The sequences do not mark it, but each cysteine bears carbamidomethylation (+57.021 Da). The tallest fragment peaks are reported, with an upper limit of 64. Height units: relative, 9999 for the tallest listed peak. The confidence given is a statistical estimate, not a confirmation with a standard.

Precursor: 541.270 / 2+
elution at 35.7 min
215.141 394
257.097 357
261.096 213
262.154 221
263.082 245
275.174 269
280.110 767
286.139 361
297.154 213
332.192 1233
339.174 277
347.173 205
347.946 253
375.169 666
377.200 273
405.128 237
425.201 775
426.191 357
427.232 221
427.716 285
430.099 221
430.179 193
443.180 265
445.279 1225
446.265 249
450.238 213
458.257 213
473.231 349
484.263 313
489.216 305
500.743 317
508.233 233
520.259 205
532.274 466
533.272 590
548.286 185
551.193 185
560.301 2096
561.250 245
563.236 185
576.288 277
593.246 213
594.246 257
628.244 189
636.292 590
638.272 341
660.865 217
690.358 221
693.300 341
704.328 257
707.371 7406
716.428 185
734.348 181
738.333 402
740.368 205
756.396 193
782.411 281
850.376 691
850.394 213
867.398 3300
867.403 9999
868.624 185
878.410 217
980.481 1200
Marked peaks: 275.174 (y3 +AGK); 332.192 (y4 +G); 445.279 (y5 +L); 560.301 (y6 +D); 707.371 (y7 +F); 867.403 (y8 +C); 980.481 (y9 +L); 215.141 (b2 +TL); 375.169 (b3 +C); 878.410 (b8); 690.358 (y7-NH3); 850.376 (y8-NH3); 425.201 (y8-H2O²⁺); 347.173 (a3); 532.274 (precursor-H2O²⁺); 286.139 (int. DLG)
Best candidate: TLCFDLGAGK
Estimated probability: 0.99
PTMs: only the fixed ones
Elemental formula: C47H76N12O15S
Theoretical neutral mass: 1080.5274 Da
Share of listed intensity explained: 63%
Cleavages seen: 8 of 9
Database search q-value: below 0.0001
Protein's organism: Caulobacter vibrioides
Measured neutral mass: 1080.525 Da
Order not shown by the fragments: G9-K10

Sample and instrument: Sample from Caulobacter vibrioides NA1000. Recorded for this sample: strain: NA1000; medium: PYE. Digestion of the proteins employed trypsin. Data were collected on timsTOF Pro.